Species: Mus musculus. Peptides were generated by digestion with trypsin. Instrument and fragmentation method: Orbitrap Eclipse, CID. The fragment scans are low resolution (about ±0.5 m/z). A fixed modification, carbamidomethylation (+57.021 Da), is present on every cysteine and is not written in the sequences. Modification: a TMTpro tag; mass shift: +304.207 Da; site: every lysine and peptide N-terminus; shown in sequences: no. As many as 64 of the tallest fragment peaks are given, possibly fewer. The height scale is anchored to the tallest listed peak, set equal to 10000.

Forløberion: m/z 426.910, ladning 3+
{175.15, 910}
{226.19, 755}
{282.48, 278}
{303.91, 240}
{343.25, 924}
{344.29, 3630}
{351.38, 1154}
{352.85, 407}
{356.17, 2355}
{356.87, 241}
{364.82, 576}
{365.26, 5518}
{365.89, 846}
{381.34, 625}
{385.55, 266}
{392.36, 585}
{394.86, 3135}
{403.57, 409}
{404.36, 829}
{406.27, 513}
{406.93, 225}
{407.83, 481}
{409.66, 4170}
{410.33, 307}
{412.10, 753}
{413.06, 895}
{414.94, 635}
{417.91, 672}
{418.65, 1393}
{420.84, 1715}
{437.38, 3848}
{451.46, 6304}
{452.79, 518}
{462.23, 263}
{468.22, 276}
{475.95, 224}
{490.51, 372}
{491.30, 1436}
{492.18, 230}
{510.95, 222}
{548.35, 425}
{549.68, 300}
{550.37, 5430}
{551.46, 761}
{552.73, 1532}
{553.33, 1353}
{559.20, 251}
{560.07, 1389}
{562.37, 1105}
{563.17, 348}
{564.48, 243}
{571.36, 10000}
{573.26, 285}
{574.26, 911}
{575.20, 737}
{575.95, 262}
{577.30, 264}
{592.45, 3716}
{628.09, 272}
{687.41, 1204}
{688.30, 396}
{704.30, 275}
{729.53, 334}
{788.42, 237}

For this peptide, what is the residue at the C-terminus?
That is arginine (R).

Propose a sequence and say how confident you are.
{"SVTHLFDR": "99%"}

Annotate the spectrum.
175.15 [y1]; 344.29 [y5++]; 356.17 [b4-H2O++]; 365.26 [b4++]; 392.36 [b1]; 394.86 [y6++]; 413.06 [b5-H2O++]; 437.38 [y3]; 491.30 [b2]; 492.18 [b2 M+1]; 550.37 [y4]; 551.46 [y4 M+1]; 552.73 [b7++]; 564.48 [a3]; 592.45 [b3]; 687.41 [y5]; 688.30 [y5 M+1]; 729.53 [b4]; 788.42 [y6]

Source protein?
Synaptic vesicle membrane protein VAT-1 homolog-like (Vat1l, Q80TB8), residues 222 to 229 (other genes whose proteins hold it: 1).